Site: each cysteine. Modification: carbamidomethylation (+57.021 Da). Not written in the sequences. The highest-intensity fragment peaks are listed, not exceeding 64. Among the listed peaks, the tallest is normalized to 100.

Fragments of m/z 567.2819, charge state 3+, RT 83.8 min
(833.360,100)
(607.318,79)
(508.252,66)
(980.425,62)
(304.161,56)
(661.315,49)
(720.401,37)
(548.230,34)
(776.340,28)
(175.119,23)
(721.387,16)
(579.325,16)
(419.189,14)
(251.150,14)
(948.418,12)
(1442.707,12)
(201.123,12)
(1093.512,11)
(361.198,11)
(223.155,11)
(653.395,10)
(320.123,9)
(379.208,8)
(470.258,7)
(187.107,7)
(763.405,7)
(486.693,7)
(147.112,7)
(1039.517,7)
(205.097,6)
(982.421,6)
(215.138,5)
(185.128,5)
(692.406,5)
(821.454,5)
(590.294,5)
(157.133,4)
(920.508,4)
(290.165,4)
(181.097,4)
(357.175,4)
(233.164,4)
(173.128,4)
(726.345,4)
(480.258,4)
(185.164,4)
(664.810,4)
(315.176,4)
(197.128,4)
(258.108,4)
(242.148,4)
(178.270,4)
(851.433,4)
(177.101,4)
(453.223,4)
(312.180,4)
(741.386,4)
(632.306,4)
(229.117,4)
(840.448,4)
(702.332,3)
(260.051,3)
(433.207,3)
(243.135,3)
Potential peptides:
1. HIQEVLFGDLEDER (very high, 99%)
Molecular formula: C74H114N20O26; Calculated monoisotopic mass: 1698.8213 Da; Share of listed intensity explained: 80%; Cleavages seen: 12 of 13; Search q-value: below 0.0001; Residues whose order the peaks leave open: H1-I2
Assigned peaks: 175.12 -> y1 +R; 304.16 -> y2 +E; 419.19 -> y3 +D; 548.23 -> y4 +E; 661.32 -> y5 +L; 776.34 -> y6 +D; 833.36 -> y7 +G; 980.43 -> y8 +F; 1093.51 -> y9 +L; 251.15 -> b2 +HI; 379.21 -> b3 +Q; 508.25 -> b4 +E; 607.32 -> b5 +V; 720.40 -> b6 +L; 1039.52 -> b9 +FGD; 361.20 -> b3-H2O; 590.29 -> b5-NH3; 223.16 -> a2; 480.26 -> a4; 579.33 -> a5; 692.41 -> a6; 177.10 -> internal FG-CO; 201.12 -> internal EV-CO; 205.10 -> internal FG; 215.14 -> internal LE-CO; 229.12 -> internal EV; 242.15 -> internal IQ; 243.14 -> internal LE; 258.11 -> internal QE; 320.12 -> internal FGD; 357.18 -> internal QEV; 433.21 -> internal LFGD; 470.26 -> internal IQEV

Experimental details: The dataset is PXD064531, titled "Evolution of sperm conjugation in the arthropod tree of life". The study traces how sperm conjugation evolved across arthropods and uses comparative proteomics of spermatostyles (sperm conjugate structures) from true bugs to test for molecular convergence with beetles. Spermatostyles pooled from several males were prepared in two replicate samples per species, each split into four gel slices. Sample details: organism: Cuerna striata; material: spermatostyles (pooled from several males); extract: SDS-PAGE gel slice, in-gel tryptic digest; fraction: gel slice 2. Peptides were generated by digestion with trypsin. Acquired on Orbitrap Fusion Lumos.